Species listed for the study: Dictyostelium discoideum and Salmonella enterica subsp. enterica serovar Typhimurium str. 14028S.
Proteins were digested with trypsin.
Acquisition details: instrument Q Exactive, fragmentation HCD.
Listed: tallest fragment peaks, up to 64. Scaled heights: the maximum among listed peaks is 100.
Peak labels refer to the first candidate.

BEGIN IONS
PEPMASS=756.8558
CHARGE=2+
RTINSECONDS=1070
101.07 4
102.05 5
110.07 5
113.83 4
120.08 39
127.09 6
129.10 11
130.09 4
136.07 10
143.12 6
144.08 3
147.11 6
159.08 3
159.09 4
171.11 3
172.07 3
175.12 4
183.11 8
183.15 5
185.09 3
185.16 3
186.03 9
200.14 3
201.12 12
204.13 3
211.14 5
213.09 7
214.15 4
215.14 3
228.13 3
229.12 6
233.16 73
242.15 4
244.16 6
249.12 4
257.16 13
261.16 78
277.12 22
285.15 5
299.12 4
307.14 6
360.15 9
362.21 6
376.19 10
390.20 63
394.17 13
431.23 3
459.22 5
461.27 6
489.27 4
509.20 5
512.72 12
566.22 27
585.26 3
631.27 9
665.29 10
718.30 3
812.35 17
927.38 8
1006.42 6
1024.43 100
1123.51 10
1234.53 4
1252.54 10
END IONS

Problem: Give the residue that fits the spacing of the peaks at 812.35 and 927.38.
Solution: Gap of 115.03 observed, consistent with residue mass 115.03 for aspartate (D).

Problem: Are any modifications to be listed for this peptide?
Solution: Yes, namely deamidation on Q3 and carbamidomethylation on C12.

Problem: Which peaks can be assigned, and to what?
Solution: 120.08: imm. F; 129.10: y1-H2O; 130.09: y1-NH3; 147.11: y1; 185.09: int(PD-CO); 201.12: int(Q[Deamidated]V-CO); 213.09: int(PD); 229.12: int(Q[Deamidated]V); 233.16: a2; 249.12: int(FQ[Deamidated]-CO); 261.16: b2; 277.12: int(FQ[Deamidated]); 307.14: y2; 360.15: int(PDF); 362.21: a3; 376.19: int(FQ[Deamidated]V); 390.20: b3; 394.17: y3; 459.22: int(VPDF); 461.27: a4; 489.27: b4; 509.20: y4; 512.72: y9++; 566.22: y5; 631.27: int(PDFVGD); 665.29: y6; 812.35: y7; 927.38: y8; 1006.42: y9-H2O; 1024.43: y9; 1123.51: y10; 1234.53: y11-H2O; 1252.54: y11

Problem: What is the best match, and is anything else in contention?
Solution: IFQ[Deamidated]VPDFVGDSC[Carbamidomethyl]K
Conf.: 99%

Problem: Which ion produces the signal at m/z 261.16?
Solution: The ion b2 gives the peak at m/z 261.16; it corresponds to the first 2 residues (IF), charge 1+.

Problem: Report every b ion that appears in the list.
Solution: b2, b3 and b4.

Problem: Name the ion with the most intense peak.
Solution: The signal at m/z 1024.43 is annotated y9: the last 9 residues (PDFVGDSCK), charge 1+.